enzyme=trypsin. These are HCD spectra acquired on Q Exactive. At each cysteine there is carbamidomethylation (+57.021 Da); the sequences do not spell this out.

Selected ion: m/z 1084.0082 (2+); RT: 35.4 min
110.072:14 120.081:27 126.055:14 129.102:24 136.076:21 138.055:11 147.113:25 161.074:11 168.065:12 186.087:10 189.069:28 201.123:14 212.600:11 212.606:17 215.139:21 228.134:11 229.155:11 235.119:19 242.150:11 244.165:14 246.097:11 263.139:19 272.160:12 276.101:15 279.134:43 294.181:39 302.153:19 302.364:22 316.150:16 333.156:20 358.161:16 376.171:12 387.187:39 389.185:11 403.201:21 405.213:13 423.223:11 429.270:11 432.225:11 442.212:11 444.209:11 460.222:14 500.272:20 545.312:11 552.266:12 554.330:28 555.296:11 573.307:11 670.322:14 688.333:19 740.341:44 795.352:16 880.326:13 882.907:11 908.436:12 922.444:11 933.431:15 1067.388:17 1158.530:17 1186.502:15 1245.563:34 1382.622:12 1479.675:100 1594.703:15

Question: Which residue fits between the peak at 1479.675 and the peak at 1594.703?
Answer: The observed gap, 115.028, agrees with the residue mass of aspartate (D), 115.027.

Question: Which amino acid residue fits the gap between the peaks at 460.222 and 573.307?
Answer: The observed gap, 113.085, agrees with the residue mass of leucine or isoleucine (L/I), 113.084.

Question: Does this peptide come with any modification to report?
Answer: Negative.

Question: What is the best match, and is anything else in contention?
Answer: GMLTGLDPHSSYLNEEEFK (99%)

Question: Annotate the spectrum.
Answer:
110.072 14 imm(H)
120.081 27 imm(F)
126.055 14 ?
129.102 24 y1-H2O
136.076 21 imm(Y)
138.055 11 ?
147.113 25 y1
161.074 11 a2
168.065 12 ?
186.087 10 ?
189.069 28 b2
201.123 14 ?
212.600 11 ?
212.606 17 ?
215.139 21 int(LT)
228.134 11 int(LN)
229.155 11 ?
235.119 19 int(PH)
242.150 11 ?
244.165 14 ?
246.097 11 ?
263.139 19 ?
272.160 12 int(LTG)
276.101 15 ?
279.134 43 ?
294.181 39 y2
302.153 19 b3
302.364 22 ?
316.150 16 ?
333.156 20 ?
358.161 16 ?
376.171 12 ?
387.187 39 int(TGLD)
389.185 11 ?
403.201 21 b4
405.213 13 y3-H2O
423.223 11 y3
429.270 11 ?
432.225 11 a5
442.212 11 b5-H2O
444.209 11 ?
460.222 14 b5
500.272 20 ?
545.312 11 a6
552.266 12 y4
554.330 28 ?
555.296 11 b6-H2O
573.307 11 b6
670.322 14 b7-H2O
688.333 19 b7
740.341 44 y12++
795.352 16 y6
880.326 13 ?
882.907 11 y15++
908.436 12 y7
922.444 11 b9
933.431 15 y16++
1067.388 17 ?
1158.530 17 y9
1186.502 15 ?
1245.563 34 y10
1382.622 12 y11
1479.675 100 y12
1594.703 15 y13

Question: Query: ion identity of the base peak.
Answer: m/z 1479.675 is y12: the last 12 residues (PHSSYLNEEEFK), charge 1+.

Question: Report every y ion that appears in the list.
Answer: y1, y2, y3, y4, y6, y7, y9, y10, y11, y12, y13, y15 and y16.